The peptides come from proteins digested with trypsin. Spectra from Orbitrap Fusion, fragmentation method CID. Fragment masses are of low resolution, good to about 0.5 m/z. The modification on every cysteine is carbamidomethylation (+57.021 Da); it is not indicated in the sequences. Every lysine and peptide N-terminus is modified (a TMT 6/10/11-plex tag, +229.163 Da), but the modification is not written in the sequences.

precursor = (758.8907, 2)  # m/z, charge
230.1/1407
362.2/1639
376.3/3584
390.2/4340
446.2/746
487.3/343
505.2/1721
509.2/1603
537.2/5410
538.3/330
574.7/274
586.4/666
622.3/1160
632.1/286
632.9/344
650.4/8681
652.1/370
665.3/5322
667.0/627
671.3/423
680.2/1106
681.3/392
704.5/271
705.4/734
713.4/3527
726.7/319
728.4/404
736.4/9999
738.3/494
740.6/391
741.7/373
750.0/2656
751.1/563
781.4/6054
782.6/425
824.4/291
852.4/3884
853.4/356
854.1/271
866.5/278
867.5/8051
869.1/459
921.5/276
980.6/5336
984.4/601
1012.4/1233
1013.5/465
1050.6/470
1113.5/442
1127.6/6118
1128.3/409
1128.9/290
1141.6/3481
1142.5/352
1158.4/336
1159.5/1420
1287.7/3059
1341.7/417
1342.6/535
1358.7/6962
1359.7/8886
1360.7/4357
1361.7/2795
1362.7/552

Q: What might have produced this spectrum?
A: CFLMACEK [99%]

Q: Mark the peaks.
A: 736.4 = y(4), 650.4 = b(3), 867.5 = y(5), 1127.6 = y(7), 781.4 = b(4), 537.2 = b(2), 980.6 = y(6), 665.3 = y(3), 390.2 = b(1), 852.4 = b(5), 376.3 = y(1), 1141.6 = b(7), 750.0 = precursor-H2O(2+), 505.2 = y(2), 362.2 = a(1), 509.2 = a(2), 1012.4 = b(6), 622.3 = a(3), 1013.5 = b(6) iso1, 1113.5 = a(7), 853.4 = b(5) iso1, 1142.5 = b(7) iso1, 487.3 = y(2)-H2O, 538.3 = b(2) iso1, 824.4 = a(5)